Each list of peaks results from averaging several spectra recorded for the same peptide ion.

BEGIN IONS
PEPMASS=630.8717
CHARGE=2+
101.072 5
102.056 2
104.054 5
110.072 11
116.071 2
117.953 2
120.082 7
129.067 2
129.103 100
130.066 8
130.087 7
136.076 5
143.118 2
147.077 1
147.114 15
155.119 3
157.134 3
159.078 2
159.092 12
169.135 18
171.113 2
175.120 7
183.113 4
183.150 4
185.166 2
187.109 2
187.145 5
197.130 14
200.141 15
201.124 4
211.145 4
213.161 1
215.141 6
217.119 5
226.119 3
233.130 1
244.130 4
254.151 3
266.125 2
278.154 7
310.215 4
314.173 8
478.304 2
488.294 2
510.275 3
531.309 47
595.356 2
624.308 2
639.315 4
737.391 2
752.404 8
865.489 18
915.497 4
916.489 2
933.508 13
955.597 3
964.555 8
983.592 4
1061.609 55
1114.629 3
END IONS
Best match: AKPVLLEPIMK with a sodium ion in place of a proton (+21.982 Da) (unlocalised) [near certain]
Explained peaks:
mz,ion
129.103,y1-H2O
1061.609,y9
531.309,y9 2+
865.489,y7
169.135,internal PV-CO
200.141,b2
147.114,y1
197.130,internal PV
964.555,y8
752.404,y6
130.087,y1-NH3
278.154,y2
104.054,M immonium
211.145,internal PI
983.592,b9
183.113,b2-NH3
183.150,internal PI-CO
310.215,internal PVL
639.315,y5
955.597,a9
1114.629,b10
595.356,y10 2+
488.294,y4
185.166,internal VL-CO
213.161,internal VL

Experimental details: Organism: Escherichia coli. Fragmentation | HCD.